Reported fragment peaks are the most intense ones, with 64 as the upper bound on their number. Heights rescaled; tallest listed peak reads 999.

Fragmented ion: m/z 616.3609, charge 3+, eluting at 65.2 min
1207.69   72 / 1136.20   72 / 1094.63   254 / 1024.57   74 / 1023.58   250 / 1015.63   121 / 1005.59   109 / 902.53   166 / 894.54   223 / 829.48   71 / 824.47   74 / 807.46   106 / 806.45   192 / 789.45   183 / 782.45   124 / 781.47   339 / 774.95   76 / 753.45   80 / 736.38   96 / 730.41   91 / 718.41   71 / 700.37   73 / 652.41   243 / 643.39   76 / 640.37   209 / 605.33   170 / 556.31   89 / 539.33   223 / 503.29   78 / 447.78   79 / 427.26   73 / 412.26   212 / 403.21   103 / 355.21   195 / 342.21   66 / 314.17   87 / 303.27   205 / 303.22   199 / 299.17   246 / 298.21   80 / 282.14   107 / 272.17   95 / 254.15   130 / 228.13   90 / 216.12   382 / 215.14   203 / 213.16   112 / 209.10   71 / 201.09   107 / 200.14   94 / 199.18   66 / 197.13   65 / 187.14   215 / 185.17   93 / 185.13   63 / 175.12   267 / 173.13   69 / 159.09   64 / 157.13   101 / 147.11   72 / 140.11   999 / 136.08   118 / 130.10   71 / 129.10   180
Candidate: K[+56.0262]NLVELAELELK[+56.0262]HAK, 55%; or [+56.0262]-KNLVELAELELK[+56.0262]HAK, 35%
Protein match: Sorting nexin-6 (SNX6, Q9UNH7)
Location: 375-389
Taxon: Homo sapiens
Precursor neutral mass: 1846.061 Da
Annotation (best match): 129.10 y1-H2O+, 147.11 y1+, 157.13 a1+, 200.14 y2-H2O+, 282.14 b2-NH3+, 299.17 b2+, 314.17 int(ELA), 342.21 int(LVE), 355.21 y3+, 412.26 b3+, 427.26 int(ELK[+56.0262]), 447.78 y7++, 503.29 y8-H2O++, 539.33 y4+, 640.37 b5+, 652.41 y5+, 718.41 y12++, 753.45 b6+, 774.95 y13++, 781.47 y6+, 806.45 b13-H2O++, 807.46 b7-NH3+, 824.47 b7+, 894.54 y7+, 1005.59 y8-H2O+, 1023.58 y8+, 1094.63 y9+, 1207.69 y10+

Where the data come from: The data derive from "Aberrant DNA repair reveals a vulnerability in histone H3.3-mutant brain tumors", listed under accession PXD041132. Species sampled: Homo sapiens. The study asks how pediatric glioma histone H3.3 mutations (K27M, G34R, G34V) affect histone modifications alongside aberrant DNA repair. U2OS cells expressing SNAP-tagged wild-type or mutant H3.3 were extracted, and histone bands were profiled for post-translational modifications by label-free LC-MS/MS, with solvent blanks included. Recorded for this sample: strain: U2OS; material: cells (histone gel bands from total extract). Digestion enzyme: trypsin. The spectra come from Q Exactive HF, and fragmentation was by HCD.